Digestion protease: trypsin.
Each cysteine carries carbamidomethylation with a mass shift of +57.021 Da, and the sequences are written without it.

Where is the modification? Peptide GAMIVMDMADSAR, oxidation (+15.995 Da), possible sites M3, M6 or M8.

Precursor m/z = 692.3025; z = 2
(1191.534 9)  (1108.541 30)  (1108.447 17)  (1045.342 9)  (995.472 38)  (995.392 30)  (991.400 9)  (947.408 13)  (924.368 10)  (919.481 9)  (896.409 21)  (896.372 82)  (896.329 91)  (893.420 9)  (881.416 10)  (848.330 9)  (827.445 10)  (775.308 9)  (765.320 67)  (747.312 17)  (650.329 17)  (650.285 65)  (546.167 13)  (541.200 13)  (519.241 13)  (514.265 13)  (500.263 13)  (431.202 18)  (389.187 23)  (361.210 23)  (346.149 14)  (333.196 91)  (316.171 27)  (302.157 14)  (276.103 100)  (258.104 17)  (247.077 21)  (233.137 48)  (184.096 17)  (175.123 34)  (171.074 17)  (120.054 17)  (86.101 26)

Evidence: b3 at 276.103, y8 at 896.372 and y9 at 995.392. Fits M3. Does not fit M6. What is seen for b3 at 276.103, y7 at 765.320 and y8 at 896.372 fits M3 and does not fit M8. M3 bears the modification, and the peptide is GAM(+15.99)IVMDMADSAR.

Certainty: 0.99
Fragment matches:
* 175.123 = y1
* 333.196 = y3
* 519.241 = y5
* 650.285 = y6
* 765.320 = y7
* 896.372 = y8
* 995.392 = y9
* 1108.541 = y10
* 276.103 = b3
* 389.187 = b4
* 316.171 = y3-NH3
* 431.202 = y4-NH3
* 747.312 = y7-H2O
* 1191.534 = b12-H2O
* 247.077 = int(MD)
* 346.149 = int(VMD)